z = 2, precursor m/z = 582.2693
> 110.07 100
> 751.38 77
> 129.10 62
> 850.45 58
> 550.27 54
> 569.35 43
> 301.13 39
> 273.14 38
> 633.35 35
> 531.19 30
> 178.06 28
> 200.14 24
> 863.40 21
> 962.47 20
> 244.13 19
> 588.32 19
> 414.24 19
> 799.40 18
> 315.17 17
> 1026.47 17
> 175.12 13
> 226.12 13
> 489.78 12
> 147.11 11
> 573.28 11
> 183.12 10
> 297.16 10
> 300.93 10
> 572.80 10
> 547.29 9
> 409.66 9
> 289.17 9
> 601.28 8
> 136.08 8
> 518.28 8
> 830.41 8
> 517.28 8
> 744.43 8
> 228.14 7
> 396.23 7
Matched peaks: 110.07 H immonium, 136.08 Y immonium, 175.12 y1, 273.14 a2, 301.13 b2, 518.28 y4-18, 531.19 b4, 550.27 precursor-64^2, 569.35 y5-64, 633.35 y5, 799.40 y7-64, 863.40 y7, 962.47 y8-64, 1026.47 y8
Possible identities:
#1 HYDDPM(ox)TIR | 99%
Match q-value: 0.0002 | Precursor neutral mass: 1162.524 Da | Residues the ladder does not order: P5-I8

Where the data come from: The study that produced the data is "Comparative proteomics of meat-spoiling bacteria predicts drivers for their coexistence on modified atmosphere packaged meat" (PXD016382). Sample details: material: bacterial cells; medium: meat simulation medium; time: exponential growth phase. Protease: trypsin. Spectra from Q Exactive HF-X, fragmentation method HCD.